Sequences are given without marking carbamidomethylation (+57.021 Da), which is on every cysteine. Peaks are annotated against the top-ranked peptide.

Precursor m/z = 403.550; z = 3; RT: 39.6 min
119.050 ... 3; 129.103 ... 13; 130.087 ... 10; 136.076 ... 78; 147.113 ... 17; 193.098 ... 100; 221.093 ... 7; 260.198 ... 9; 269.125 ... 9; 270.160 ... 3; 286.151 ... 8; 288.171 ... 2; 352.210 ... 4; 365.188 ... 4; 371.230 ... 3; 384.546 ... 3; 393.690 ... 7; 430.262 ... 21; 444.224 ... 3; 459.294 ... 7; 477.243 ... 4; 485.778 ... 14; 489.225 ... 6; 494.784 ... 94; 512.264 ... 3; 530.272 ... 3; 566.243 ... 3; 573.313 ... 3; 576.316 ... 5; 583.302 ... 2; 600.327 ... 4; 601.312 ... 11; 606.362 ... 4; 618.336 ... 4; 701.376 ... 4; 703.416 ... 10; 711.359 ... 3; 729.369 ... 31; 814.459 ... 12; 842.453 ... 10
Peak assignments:
147.113: y1+
260.198: y2+
459.294: y4+
606.362: y5+
703.416: y6+
352.210: y6++
430.262: y7++
494.784: y8++
576.316: y9++
384.546: y9+++
221.093: b2+
129.103: y1-H2O+
130.087: y1-NH3+
371.230: y3-NH3+
485.778: y8-H2O++
193.098: a2+
286.151: internal-ER
444.224: internal-PFAQ
530.272: internal-ERPF
136.076: imm(Y)
What it could be:
1. GYERPFAQIK (confidence 90%)
Calculated mass: 1207.6350 Da | Backbone bonds with an ion: 8 of 9 | Precursor neutral mass: 1207.628 Da | Residues the ladder does not order: A7-Q8

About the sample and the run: Organism of origin: Homo sapiens. Fragmented using HCD.